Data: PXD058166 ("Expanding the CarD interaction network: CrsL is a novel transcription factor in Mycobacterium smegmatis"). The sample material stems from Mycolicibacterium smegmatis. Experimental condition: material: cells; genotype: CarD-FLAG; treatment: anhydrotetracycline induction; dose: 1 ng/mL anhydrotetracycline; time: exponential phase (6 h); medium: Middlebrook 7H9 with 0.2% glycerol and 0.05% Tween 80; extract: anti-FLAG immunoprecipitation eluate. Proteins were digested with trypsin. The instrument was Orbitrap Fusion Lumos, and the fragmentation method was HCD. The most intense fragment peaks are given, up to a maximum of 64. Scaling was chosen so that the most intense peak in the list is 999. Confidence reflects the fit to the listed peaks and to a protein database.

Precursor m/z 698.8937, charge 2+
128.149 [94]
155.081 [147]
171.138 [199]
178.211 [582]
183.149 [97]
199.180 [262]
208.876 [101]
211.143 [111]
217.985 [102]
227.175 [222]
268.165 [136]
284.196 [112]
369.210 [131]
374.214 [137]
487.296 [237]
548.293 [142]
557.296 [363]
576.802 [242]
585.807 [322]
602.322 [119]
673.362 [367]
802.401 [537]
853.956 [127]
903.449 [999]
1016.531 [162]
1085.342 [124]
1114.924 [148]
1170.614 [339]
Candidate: LLGPLTEADIAQR (99%)
Chemical formula: C61H105N17O20 | Precursor error: +0.5 ppm | Matched intensity: 78% | Cleavages seen: 9 of 12 | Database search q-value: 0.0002 | From protein: Lhr helicase/ probable uracil glycosylase (lhr, A0QT91) | Position in protein: 926-938 | Observed mass: 1395.773 Da | Order not shown by the fragments: A11-R13
Ion assignments:
128.149 [94] "?"
155.081 [147] "int GP"
171.138 [199] "?"
178.211 [582] "?"
183.149 [97] "int PL-CO"
199.180 [262] "a2"
208.876 [101] "?"
211.143 [111] "int PL"
217.985 [102] "?"
227.175 [222] "b2"
268.165 [136] "int LGP"
284.196 [112] "b3"
369.210 [131] "int GPLT"
374.214 [137] "y3"
487.296 [237] "y4"
548.293 [142] "y10-H2O++"
557.296 [363] "y10++"
576.802 [242] "y11-H2O++"
585.807 [322] "y11++"
602.322 [119] "y5"
673.362 [367] "y6"
802.401 [537] "y7"
853.956 [127] "?"
903.449 [999] "y8"
1016.531 [162] "y9"
1085.342 [124] "?"
1114.924 [148] "?"
1170.614 [339] "y11"